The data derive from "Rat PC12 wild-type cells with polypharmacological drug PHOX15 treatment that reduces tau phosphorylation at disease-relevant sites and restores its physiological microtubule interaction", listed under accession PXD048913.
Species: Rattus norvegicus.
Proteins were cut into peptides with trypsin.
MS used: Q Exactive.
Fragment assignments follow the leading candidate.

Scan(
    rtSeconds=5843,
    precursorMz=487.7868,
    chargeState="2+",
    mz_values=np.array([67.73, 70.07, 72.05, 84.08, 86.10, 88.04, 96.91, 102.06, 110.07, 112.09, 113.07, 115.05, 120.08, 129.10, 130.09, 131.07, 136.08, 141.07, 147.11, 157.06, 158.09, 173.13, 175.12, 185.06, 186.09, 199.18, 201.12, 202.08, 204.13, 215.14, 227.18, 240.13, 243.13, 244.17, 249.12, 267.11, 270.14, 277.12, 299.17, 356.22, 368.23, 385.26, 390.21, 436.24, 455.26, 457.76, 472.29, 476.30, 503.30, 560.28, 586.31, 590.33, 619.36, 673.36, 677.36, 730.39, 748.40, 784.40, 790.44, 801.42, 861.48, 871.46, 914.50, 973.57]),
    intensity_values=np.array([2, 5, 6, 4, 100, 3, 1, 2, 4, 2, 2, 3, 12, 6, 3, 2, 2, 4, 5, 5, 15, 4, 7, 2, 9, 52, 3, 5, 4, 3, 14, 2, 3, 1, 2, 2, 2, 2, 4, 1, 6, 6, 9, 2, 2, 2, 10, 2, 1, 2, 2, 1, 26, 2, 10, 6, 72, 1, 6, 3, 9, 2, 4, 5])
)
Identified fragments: P immonium (70.07); L/I immonium (86.10); E immonium (102.06); R-NH3 immonium (112.09); F immonium (120.08); y1-NH3 (158.09); y1 (175.12); a2 (199.18); internal IE-CO (215.14); b2 (227.18); internal IE (243.13); internal EF-CO (249.12); internal EF (277.12); b3 (356.22); y3-NH3 (368.23); y3 (385.26); y4-NH3 (455.26); y4 (472.29); y5 (619.36); y6-H2O (730.39); y6 (748.40); y7 (861.48)
Best match: LIEFSPLR
P(correct): 99%
Mods: none | Molecular formula: C46H75N11O12 | Calculated mass: 973.5597 Da | Error: -0.6 ppm | Explained intensity: 72% | Bonds covered: 6 of 7 | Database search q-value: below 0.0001 | Organism: Rattus norvegicus
Probably co-isolated: NALSSLWGK, 2+, precursor 488.27. Ions: y1 (147.11); b2 (186.09); y2 (204.13); b3 (299.17); y3 (390.21); y4 (503.30); y5 (590.33); y6 (677.36); y7 (790.44)